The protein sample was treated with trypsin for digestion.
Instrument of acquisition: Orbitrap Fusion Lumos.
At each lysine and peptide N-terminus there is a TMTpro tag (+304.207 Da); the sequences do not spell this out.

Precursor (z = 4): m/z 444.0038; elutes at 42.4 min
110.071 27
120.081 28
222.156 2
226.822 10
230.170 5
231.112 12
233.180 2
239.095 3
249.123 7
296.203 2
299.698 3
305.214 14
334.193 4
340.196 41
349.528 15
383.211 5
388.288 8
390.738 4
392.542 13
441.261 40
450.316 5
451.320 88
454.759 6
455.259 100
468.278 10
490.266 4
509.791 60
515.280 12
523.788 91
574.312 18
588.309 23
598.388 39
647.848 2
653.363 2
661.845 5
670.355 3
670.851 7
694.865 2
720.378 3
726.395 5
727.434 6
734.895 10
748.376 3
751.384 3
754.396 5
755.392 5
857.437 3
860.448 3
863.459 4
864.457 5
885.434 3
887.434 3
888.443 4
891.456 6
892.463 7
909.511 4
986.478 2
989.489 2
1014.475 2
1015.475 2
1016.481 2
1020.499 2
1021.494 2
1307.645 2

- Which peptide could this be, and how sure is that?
  YVRGEHEFK 99%

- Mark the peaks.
  immonium H	110.071
immonium F	120.081
y2^2+	299.698
tag ion	305.214
b6^3+	349.528
b4^2+	390.738
b7^3+	392.542
y1	451.320
b5^2+	455.259
b1	468.278
b6-NH3^2+	515.280
b6^2+	523.788
b7^2+	588.309
y2	598.388
y8^2+	653.363
b8^2+	661.845
y3	727.434
b5	909.511

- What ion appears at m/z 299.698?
  The ion observed at m/z 299.698 is y2^2+. It represents the last 2 residues (FK), charge 2+.